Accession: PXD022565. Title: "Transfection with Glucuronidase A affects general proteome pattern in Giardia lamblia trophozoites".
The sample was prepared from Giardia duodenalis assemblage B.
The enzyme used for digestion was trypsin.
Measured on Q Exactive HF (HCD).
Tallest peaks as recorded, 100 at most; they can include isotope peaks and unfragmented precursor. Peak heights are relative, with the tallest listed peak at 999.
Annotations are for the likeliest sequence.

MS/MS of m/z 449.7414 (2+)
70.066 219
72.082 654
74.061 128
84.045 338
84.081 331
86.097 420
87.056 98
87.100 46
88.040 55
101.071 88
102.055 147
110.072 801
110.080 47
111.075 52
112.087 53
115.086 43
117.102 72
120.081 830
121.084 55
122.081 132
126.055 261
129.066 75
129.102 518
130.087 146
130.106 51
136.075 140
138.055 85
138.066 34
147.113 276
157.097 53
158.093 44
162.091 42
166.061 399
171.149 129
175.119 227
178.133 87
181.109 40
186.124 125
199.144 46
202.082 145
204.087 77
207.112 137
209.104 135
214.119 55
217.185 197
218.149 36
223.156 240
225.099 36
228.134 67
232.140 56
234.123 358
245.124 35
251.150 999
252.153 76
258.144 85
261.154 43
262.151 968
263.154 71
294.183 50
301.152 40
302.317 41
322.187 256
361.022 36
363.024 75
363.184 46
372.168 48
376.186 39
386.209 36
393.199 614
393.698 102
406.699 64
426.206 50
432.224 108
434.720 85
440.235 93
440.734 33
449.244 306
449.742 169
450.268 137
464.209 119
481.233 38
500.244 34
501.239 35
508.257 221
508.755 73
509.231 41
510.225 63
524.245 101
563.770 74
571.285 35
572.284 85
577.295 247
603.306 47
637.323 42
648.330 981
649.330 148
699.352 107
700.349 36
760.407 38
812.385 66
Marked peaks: immonium L/I = 86.10, immonium L/I 13C = 87.10, immonium D = 88.04, immonium H = 110.07, immonium H 13C = 111.08, immonium R-NH3 = 112.09, y1-NH3 = 158.09, y1 = 175.12, a2 = 223.16, y2-NH3 = 245.12, b2 = 251.15, b2 13C = 252.15, y2 = 262.15, y2 13C = 263.15, b3 = 322.19, y7++ = 393.20, y7++ 13C = 393.70, parent++ = 449.74, y4 = 464.21, y5 = 577.30, y6 = 648.33, y6 13C = 649.33
Match: LHALSDSR, probability 99%
PTMs: none; Elemental formula: C37H63N13O13; Backbone bonds with an ion: 6 of 7; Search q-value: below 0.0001; Observed mass: 897.468 Da; Stretches of unproven order: S5-D6